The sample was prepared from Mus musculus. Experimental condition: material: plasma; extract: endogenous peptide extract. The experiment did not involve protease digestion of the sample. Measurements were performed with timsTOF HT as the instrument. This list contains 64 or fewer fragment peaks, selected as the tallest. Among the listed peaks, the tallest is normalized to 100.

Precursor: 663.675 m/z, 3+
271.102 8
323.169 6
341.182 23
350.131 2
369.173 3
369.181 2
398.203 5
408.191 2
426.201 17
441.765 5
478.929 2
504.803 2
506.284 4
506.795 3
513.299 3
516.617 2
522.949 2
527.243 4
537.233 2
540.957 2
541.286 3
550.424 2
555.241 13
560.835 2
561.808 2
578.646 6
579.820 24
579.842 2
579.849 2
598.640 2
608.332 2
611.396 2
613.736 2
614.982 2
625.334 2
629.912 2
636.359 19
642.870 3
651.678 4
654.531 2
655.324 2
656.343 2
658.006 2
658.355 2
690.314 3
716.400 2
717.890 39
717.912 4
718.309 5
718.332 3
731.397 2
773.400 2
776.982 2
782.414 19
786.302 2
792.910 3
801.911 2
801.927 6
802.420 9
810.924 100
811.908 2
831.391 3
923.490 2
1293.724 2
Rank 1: [Gln->pyro-Glu]-QGSLGEYLFERLTLKHD - 0.99
Monoisotopic mass: 1988.0003 Da | Bonds covered: 9 of 16
Ion assignments: y(2) at 271.102, a(4) at 341.182, b(4) at 369.181, a(5) at 398.203, b(5)-18 at 408.191, b(5) at 426.201, y(7)^2+ at 441.765, y(8)^2+ at 506.284, a(6) at 527.243, b(6)-18 at 537.233, b(6) at 555.241, y(14)^3+ at 578.646, y(9)^2+ at 579.820, y(10)^2+ at 636.359, precursor-17^3+ at 658.006, a(7) at 690.314, y(11)^2+ at 717.890, b(7) at 718.309, y(12)-18^2+ at 773.400, y(12)^2+ at 782.414, y(13)-18^2+ at 801.911, y(13)-17^2+ at 802.420, y(13)^2+ at 810.924, b(8) at 831.391